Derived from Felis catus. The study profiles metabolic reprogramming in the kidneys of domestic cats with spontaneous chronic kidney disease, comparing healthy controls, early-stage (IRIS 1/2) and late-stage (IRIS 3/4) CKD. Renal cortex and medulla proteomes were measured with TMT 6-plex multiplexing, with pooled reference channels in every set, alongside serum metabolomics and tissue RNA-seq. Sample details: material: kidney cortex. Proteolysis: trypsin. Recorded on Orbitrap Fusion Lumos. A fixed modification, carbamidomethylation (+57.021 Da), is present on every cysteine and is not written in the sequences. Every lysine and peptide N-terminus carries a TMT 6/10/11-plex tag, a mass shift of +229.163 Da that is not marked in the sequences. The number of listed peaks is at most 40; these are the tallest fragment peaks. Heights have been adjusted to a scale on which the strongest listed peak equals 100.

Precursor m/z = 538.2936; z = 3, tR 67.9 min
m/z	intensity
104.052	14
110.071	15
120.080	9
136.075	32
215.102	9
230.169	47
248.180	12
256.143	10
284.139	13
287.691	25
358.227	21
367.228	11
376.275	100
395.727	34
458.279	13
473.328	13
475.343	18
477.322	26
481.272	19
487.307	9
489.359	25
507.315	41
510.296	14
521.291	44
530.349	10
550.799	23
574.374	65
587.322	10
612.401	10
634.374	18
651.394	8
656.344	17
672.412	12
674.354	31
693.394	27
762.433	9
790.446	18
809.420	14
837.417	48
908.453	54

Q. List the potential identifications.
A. VEESYAMPTK
Est. probability: 99%
Other contenders: -

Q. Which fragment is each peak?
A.
  104.052 immonium M
  136.075 immonium Y
  230.169 intact tag
  287.691 y3++
  376.275 y1
  458.279 b2
  477.322 y2
  574.374 y3
  587.322 b3
  656.344 b4-H2O
  674.354 b4
  809.420 a5
  837.417 b5
  908.453 b6